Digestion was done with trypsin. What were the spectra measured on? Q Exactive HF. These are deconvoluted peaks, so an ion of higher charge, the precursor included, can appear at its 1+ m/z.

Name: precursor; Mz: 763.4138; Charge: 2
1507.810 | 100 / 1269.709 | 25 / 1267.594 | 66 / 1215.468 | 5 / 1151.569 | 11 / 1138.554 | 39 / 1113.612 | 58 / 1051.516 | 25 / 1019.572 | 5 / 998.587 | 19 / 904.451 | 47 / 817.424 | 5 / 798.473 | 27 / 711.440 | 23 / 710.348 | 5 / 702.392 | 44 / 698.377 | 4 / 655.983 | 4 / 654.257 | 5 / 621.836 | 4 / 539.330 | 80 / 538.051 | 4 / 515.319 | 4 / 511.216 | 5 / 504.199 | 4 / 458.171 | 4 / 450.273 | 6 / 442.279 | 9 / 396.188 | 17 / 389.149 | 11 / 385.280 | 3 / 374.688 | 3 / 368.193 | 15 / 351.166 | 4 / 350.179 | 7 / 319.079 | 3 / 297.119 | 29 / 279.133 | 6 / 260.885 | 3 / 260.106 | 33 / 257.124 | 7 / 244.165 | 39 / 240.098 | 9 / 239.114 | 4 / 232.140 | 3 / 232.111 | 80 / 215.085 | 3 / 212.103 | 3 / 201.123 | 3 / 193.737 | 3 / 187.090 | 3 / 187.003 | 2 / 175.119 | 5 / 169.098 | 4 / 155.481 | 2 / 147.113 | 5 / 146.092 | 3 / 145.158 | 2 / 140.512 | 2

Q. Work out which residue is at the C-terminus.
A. K = lysine.

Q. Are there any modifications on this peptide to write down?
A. No modifications to list.

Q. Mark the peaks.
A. 1113.612 -> y11, 244.165 -> y2, 297.119 -> b3-NH3, 798.473 -> y8, 1269.709 -> y13, 711.440 -> y7, 998.587 -> y10, 396.188 -> b4-NH3, 1151.569 -> b12-H2O, 240.098 -> b2-NH3, 257.124 -> b2, 511.216 -> b5-NH3, 710.348 -> b7-H2O, 147.113 -> y1, 515.319 -> y5, 239.114 -> b2-H2O

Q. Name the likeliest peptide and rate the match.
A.
1) QQGVDSLSPVASLPK - 0.99